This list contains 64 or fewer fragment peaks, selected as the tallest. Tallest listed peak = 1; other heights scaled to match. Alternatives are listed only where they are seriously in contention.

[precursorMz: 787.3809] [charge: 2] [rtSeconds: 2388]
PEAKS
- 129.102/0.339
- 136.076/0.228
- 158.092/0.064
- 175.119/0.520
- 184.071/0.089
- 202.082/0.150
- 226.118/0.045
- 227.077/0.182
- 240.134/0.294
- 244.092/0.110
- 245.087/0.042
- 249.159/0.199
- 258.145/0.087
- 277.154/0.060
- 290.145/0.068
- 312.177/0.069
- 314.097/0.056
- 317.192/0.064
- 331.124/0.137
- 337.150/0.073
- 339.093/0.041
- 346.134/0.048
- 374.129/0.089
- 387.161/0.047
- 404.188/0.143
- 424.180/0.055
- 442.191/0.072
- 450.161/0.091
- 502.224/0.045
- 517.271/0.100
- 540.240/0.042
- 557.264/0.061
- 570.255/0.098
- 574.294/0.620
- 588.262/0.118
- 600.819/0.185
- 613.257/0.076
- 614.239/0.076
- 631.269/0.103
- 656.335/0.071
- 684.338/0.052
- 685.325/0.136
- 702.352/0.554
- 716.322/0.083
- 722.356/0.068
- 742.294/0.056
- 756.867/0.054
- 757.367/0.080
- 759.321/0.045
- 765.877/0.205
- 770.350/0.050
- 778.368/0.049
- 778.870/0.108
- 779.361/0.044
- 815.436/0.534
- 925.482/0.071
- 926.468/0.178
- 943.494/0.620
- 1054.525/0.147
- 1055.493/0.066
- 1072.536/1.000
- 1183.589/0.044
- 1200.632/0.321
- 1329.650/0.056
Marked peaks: 158.092 y1-17 | 175.119 y1 | 227.077 b2-18 | 240.134 int. EK-18 | 244.092 int. NE | 245.087 b2 | 258.145 int. EK | 290.145 y2 | 346.134 a3 | 374.129 b3 | 387.161 y3-17 | 404.188 y3 | 502.224 b4 | 517.271 y4 | 557.264 y5-17 | 574.294 y5 | 600.819 y10^2 | 613.257 b5-18 | 614.239 b5-17 | 631.269 b5 | 656.335 y11-18^2 | 684.338 y6-18 | 685.325 y6-17 | 702.352 y6 | 722.356 y12^2 | 742.294 b6-17 | 759.321 b6 | 778.368 p-18^2 | 778.870 p-17^2 | 815.436 y7 | 925.482 y8-18 | 926.468 y8-17 | 943.494 y8 | 1054.525 y9-18 | 1072.536 y9 | 1200.632 y10
Best match: [Carbamyl]-SNEKEQLQGLNDR 99%
Formula: C62H104N22O26
Monoisotopic mass: 1572.7492 Da
Error: -1.2 ppm
Source protein: Neurofilament medium polypeptide (NEFM, P07197)
Protein positions: 99-111
Protein's organism: Homo sapiens
Observed mass: 1572.747 Da
Order taken from the database: none

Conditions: In terms of species, the sample is from Homo sapiens. The digest was prepared with trypsin. Spectra were acquired by HCD fragmentation.